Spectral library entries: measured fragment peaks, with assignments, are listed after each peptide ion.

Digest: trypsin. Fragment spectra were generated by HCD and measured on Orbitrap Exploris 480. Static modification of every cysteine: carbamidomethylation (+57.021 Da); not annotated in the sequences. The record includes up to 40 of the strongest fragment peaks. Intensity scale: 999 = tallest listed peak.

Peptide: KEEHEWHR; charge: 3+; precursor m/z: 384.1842
110.07 999 Imm-H
112.09 127 Imm-R-NH3
116.07 87
120.08 110
129.10 611
130.09 104
147.11 61
156.08 93
158.09 78 y1-NH3
159.09 169 Imm-W
175.12 605 y1
192.01 113
223.16 74
240.12 179
249.10 77 internal EH-H2O
251.15 62
254.11 95 b4-NH3^2
264.03 338
267.11 124 internal EH
272.17 220
275.21 72
285.14 67
297.68 63
305.15 81 y4-H2O^2
310.92 98
311.67 63
312.18 289 y2
362.20 74
366.18 861
378.14 110 internal EEH-H2O
378.51 164 precursor-NH3^3
396.15 78 internal EEH
479.23 64
498.26 417 y3
502.72 265 y7-H2O^2
507.18 78
511.73 124 y7^2
524.25 59 b4
627.30 327 y4
764.36 101 y5
Assignment confidence: 0.99